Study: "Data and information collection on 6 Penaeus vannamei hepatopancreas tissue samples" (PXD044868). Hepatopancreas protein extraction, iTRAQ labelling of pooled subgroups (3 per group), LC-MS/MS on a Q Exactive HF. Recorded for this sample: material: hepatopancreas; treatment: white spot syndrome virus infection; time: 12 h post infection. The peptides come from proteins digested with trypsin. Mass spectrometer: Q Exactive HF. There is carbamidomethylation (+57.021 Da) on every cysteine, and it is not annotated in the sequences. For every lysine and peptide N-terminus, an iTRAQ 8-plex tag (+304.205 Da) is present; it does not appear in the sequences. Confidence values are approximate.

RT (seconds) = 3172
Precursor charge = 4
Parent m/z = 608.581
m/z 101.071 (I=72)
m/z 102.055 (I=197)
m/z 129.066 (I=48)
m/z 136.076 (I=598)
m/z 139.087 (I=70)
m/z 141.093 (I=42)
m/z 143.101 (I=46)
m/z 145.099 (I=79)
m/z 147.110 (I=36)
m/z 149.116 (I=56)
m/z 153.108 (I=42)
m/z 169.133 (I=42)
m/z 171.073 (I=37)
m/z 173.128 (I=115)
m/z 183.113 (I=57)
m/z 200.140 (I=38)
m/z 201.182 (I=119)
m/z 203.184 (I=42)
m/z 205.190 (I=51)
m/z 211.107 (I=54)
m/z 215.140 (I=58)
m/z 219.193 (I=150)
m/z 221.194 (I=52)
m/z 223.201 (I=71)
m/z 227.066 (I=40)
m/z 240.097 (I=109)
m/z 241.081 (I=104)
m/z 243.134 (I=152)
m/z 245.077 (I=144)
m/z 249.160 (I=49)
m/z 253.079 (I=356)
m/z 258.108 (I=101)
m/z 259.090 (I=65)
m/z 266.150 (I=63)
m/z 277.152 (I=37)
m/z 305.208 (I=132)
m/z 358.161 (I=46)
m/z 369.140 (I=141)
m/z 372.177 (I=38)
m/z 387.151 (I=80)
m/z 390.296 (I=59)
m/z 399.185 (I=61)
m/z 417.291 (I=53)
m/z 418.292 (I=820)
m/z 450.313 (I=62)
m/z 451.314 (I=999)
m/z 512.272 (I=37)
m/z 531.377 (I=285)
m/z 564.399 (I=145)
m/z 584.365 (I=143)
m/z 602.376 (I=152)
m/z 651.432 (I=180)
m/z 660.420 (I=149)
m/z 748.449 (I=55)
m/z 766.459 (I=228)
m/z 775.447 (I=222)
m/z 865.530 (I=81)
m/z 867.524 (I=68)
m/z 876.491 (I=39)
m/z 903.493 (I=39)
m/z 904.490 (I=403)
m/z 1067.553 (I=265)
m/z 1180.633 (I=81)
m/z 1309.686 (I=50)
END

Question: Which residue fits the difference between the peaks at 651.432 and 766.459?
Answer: The separation is 115.027, consistent with aspartate (D) at residue mass 115.027.

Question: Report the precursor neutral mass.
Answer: Applying (m/z − 1.00728) × 4 yields 2430.295 Da.

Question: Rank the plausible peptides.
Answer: LLEDEYLEEQVDSIK
Conf.: high, 99%

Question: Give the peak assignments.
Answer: 451.314 y(1) | 564.399 y(2) | 651.432 y(3) | 766.459 y(4) | 865.530 y(5) | 418.292 b(1) | 531.377 b(2) | 660.420 b(3) | 775.447 b(4) | 904.490 b(5) | 1067.553 b(6) | 1180.633 b(7) | 1309.686 b(8) | 748.449 y(4)-H2O | 390.296 a(1) | 876.491 a(5) | 215.140 int LE-CO | 227.066 int ED-H2O | 240.097 int EQ-H2O | 241.081 int EE-H2O | 243.134 int LE | 245.077 int ED | 249.160 int YL-CO | 258.108 int EQ | 259.090 int EE | 277.152 int YL | 358.161 int LED | 369.140 int EEQ-H2O | 372.177 int LEE | 387.151 int EEQ | 101.071 imm(Q) | 102.055 imm(E) | 136.076 imm(Y)

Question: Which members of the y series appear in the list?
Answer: y1, y2, y3, y4 and y5.

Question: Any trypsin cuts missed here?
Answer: It has none.

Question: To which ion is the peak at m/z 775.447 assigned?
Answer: m/z 775.447 corresponds to b(4), i.e. the first 4 residues (LLED), charge 1+.